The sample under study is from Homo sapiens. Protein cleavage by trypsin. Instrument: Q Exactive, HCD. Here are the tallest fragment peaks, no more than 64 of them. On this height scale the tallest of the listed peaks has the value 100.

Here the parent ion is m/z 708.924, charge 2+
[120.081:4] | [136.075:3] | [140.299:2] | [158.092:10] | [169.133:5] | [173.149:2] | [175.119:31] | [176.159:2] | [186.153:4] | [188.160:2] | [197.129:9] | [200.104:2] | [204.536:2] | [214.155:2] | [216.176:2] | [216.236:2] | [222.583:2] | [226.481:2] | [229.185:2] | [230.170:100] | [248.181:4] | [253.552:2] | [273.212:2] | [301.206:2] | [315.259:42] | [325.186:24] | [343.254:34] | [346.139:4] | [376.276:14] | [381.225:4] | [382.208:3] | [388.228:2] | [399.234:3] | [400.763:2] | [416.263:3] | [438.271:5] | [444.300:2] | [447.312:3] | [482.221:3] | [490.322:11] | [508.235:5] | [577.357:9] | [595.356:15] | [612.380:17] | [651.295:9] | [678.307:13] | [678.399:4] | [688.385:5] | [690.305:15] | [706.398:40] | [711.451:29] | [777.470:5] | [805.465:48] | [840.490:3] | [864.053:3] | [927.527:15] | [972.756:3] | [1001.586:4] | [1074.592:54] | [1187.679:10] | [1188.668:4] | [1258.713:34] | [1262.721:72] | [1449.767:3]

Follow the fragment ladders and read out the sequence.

Precursor m/z 708.924 at 2+ works out to 1415.833 Da neutral mass.

y ladder from the C-terminus, baseline water + proton = 19.018:
y1 175.119: +156.101 = R
y3 416.263: +241.144 = a gap (could be L/I + Q, in either order)
y5 612.380: +196.117 = a gap (could be P + V, in either order)
y6 711.451: +99.071 = V
y7 840.490: +129.039 = E
y8 927.527: +87.037 = S
y9 1074.592: +147.065 = F
How far from the last y ion to MH+? 342.25 = L/I with the terminal +229.16

b-ion series, N-terminus onward, starting at 1.007 (a proton):
b1 343.254: +342.247 = L/I with the terminal +229.16
b2 490.322: +147.068 = F
b3 577.357: +87.035 = S
b4 706.398: +129.041 = E
b5 805.465: +99.067 = V
b7 1001.586: +196.121 = a gap (could be P + V, in either order)
Spacing between the final b ion and MH+ minus water: 397.24 = a gap (residues unknown)

Partial sequence: [TMT6plex]-LFSEV(196.121 Da)(241.144 Da)R. I and L are not distinguished.

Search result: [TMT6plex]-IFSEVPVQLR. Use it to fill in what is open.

Gap 196.121 -> PV (196.121)
Gap 241.144 -> QL (241.143)
Its calculated mass is 1415.834 Da, and the precursor gives 1415.833.

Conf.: 99%
Explained peaks: F immonium = 120.081; y1-NH3 = 158.092; int VP-CO = 169.133; y1 = 175.119; int VP = 197.129; cleaved tag = 230.170; a1 = 315.259; int PVQ = 325.186; b1 = 343.254; y3-NH3 = 399.234; y3 = 416.263; int PVQL = 438.271; b2 = 490.322; b3 = 577.357; y5-NH3 = 595.356; y5 = 612.380; a4 = 678.399; b4-H2O = 688.385; b4 = 706.398; y6 = 711.451; a5 = 777.470; b5 = 805.465; y7 = 840.490; y8 = 927.527; b7 = 1001.586; y9 = 1074.592